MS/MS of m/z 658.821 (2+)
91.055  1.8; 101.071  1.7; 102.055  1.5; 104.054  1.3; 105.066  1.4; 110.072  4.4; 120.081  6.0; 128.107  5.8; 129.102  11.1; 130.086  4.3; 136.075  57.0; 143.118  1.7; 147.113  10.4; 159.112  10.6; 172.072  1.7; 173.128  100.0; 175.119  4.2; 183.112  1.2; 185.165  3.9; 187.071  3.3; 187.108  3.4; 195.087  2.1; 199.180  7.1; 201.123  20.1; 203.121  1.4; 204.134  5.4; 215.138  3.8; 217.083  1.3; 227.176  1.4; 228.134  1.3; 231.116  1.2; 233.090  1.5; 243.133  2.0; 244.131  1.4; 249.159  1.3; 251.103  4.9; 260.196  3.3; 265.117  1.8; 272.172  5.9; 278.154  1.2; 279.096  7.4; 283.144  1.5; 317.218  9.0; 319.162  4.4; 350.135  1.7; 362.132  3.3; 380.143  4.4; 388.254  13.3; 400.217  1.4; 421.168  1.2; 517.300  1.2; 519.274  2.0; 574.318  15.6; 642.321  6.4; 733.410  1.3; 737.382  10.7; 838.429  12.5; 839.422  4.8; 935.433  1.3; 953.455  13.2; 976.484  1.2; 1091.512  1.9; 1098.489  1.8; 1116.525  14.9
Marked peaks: 147.113 y1 +K, 260.196 y2 +L, 317.218 y3 +G, 388.254 y4 +A, 517.300 y5 +E, 574.318 y6 +G, 737.382 y7 +Y, 838.429 y8 +T, 953.455 y9 +D, 1116.525 y10 +Y, 201.123 b2 +SI, 129.102 y1-H2O, 130.086 y1-NH3, 183.112 b2-H2O, 173.128 a2, 187.071 internal GE, 217.083 internal DT, 251.103 internal YD-CO, 265.117 internal TY, 279.096 internal YD, 350.135 internal YGE, 362.132 internal YDT-H2O, 380.143 internal YDT, 421.168 internal YGEA, 102.055 imm. E, 136.075 imm. Y
Proposed sequence: SIYDTYGEAGLK
Certainty: 0.99
Chemical formula: C59H89N13O21 | Matched intensity: 74% | Bond coverage: 10 of 11 | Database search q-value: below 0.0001 | Observed mass: 1315.627 Da | Order taken from the database: S1-I2

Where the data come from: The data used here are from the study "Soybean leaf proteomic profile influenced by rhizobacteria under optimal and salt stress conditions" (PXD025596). The biological material was derived from Glycine max. Conditions of this sample: material: leaf; setting: growth chamber, vermiculite; time: 28 days after planting. The peptides come from proteins digested with trypsin. Instrument for these spectra: Q Exactive HF.